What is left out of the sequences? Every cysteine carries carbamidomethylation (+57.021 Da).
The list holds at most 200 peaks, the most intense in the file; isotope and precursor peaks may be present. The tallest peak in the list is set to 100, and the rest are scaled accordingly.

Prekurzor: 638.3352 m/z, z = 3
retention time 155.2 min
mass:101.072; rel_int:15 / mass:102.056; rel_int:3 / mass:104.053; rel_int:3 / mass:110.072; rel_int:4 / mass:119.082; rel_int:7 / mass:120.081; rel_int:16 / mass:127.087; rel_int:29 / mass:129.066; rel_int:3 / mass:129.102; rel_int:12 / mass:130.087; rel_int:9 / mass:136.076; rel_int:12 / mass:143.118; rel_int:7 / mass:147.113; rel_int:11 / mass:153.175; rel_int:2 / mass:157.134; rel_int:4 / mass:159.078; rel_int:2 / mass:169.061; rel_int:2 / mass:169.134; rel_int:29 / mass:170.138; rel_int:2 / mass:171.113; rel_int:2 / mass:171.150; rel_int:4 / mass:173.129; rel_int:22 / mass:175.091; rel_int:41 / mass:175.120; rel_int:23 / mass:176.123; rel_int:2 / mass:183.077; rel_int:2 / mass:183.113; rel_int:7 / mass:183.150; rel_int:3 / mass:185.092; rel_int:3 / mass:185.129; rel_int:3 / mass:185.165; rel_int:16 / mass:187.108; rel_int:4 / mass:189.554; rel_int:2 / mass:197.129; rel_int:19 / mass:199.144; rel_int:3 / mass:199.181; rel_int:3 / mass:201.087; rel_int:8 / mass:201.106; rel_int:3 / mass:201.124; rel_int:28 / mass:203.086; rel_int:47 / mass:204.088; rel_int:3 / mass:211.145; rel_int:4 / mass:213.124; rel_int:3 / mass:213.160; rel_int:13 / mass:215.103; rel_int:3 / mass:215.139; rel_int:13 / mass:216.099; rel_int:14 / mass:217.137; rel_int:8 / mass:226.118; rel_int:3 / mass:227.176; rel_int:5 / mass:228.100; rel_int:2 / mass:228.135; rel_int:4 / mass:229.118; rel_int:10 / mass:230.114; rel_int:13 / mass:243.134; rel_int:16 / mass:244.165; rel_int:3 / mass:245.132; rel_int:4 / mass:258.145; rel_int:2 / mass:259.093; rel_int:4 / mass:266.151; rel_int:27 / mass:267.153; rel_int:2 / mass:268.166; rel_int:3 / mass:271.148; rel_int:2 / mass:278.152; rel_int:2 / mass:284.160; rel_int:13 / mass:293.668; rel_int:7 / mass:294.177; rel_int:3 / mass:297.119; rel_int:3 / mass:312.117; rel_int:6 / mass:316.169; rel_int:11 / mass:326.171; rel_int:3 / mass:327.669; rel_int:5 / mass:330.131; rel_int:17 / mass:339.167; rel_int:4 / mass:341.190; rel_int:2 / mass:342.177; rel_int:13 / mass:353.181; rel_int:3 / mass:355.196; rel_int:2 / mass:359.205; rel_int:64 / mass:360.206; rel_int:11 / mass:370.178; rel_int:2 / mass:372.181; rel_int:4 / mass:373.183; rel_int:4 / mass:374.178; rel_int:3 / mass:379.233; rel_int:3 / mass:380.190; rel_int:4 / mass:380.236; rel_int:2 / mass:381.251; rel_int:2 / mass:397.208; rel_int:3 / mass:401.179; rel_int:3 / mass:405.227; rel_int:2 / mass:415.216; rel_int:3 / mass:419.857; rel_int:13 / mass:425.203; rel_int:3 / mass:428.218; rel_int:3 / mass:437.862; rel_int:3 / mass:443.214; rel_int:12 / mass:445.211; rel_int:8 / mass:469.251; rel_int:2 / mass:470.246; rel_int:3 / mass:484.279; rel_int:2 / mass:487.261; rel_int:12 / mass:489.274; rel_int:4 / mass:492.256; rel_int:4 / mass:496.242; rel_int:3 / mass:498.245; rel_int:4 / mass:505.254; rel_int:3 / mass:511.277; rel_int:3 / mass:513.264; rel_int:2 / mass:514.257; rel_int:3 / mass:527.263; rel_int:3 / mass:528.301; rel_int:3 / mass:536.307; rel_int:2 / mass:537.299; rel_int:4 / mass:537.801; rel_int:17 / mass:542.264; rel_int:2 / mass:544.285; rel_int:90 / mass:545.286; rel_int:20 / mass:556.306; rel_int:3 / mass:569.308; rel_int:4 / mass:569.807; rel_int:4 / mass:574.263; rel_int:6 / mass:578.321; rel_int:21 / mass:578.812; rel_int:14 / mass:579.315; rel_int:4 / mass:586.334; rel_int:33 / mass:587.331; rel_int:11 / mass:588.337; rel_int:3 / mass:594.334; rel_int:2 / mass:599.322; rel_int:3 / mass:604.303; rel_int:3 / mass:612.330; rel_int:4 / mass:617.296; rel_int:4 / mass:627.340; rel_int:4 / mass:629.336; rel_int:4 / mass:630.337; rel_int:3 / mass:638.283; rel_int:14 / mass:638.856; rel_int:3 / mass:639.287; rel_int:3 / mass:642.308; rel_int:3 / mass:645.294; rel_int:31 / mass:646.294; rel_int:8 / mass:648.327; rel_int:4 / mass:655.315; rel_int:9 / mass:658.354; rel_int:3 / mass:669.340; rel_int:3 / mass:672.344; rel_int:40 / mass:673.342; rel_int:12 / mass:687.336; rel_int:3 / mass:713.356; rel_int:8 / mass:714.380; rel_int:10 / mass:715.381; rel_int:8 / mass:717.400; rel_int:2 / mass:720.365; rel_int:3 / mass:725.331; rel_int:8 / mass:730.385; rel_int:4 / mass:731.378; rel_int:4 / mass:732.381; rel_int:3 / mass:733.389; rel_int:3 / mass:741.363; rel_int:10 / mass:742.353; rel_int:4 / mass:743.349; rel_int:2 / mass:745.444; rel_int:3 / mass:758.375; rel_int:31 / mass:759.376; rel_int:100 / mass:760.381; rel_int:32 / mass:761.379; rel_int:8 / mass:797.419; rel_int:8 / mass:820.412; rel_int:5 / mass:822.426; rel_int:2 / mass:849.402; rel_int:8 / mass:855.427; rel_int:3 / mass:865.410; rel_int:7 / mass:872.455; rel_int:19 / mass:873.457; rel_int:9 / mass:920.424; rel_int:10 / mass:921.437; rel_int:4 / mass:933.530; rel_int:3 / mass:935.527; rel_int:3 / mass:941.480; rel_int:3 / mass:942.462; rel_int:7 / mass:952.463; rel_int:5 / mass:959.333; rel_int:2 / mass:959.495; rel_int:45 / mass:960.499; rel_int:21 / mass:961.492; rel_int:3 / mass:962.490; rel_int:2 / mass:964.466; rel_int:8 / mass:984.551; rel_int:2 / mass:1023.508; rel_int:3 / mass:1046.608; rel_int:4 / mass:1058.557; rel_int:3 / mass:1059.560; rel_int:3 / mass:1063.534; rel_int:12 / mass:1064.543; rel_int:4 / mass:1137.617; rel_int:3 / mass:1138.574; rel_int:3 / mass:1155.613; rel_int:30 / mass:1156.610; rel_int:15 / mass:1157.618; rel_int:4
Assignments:
* 175.12 = y1 +R
* 359.21 = y3 +PS
* 487.26 = y4 +Q
* 544.29 = y5 +G
* 672.34 = y6 +Q
* 759.38 = y7 +S
* 380.19 = y7 2+
* 872.46 = y8 +L
* 959.50 = y9 +S
* 1058.56 = y10 +V
* 1155.61 = y11 +P
* 203.09 = b2 +AM
* 316.17 = b3 +L
* 445.21 = b4 +E
* 574.26 = b5 +E
* 645.29 = b6 +A
* 758.38 = b7 +L
* 855.43 = b8 +P
* 341.19 = y3-H2O
* 342.18 = y3-NH3
* 469.25 = y4-H2O
* 527.26 = y5-NH3
* 655.32 = y6-NH3
* 327.67 = y6-H2O 2+
* 741.36 = y7-H2O
* 742.35 = y7-NH3
* 428.22 = y8-NH3 2+
* 941.48 = y9-H2O
* 942.46 = y9-NH3
* 1137.62 = y11-H2O
* 1138.57 = y11-NH3
* 569.31 = y11-H2O 2+
* 1023.51 = b10-H2O
* 175.09 = a2
* 617.30 = a6
* 730.39 = a7
* 157.13 = internal AL-CO
* 169.13 = internal PV-CO
* 173.13 = internal SL-CO
* 183.08 = internal EA-H2O
* 183.11 = internal SL-H2O
* 183.15 = internal LP-CO
* 185.09 = internal PS
* 185.13 = internal AL
* 187.11 = internal VS
* 197.13 = internal PV
* 201.09 = internal EA
* 201.12 = internal SL
* 211.15 = internal LP
* 215.14 = internal LE-CO
* 216.10 = internal SQ
* 217.14 = internal ML-CO
* 226.12 = internal QP
* 243.13 = internal LE
* 245.13 = internal ML
* 259.09 = internal EE
* 266.15 = internal PVS-H2O
* 284.16 = internal PVS
* 312.12 = internal EEA-H2O
* 330.13 = internal EEA
* 374.18 = internal MLE
* 381.25 = internal ALPV
* 401.18 = internal SQGQ
* 443.21 = internal LEEA
* 484.28 = internal PVSLS
* 101.07 = imm(Q)
* 102.06 = imm(E)
* 104.05 = imm(M)
* 170.14 = internal PV-CO M+1
* 176.12 = y1 M+1
* 204.09 = b2 M+1
* 267.15 = internal PVS-H2O M+1
* 360.21 = y3 M+1
* 545.29 = y5 M+1
* 569.81 = y11-H2O 2+ M+1
* 646.29 = b6 M+1
* 673.34 = y6 M+1
* 760.38 = y7 M+1
* 761.38 = y7 M+2
* 873.46 = y8 M+1
* 960.50 = y9 M+1
* 1059.56 = y10 M+1
* 1156.61 = y11 M+1
* 1157.62 = y11 M+2
Proposed sequence: AMLEEALPVSLSQGQPSR
Confidence: almost certain, 99%
Other possibilities: -
Modified residues: none | Intensity explained: 65% | Bonds covered: 15 of 17 | Protein: Meprin A subunit alpha (MEP1A, Q16819) | Position in protein: 633-650 | Organism: Homo sapiens | Order not fixed by the main ion series: A1-M2, P16-S17

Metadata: Species: Homo sapiens. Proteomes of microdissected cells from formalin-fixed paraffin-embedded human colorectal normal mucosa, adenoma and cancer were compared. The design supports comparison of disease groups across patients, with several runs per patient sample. Sample details: material: colorectal tissue, microdissected cells (FFPE); clinical group: adenoma. Cleavage enzyme: trypsin. Fragmentation was carried out by HCD.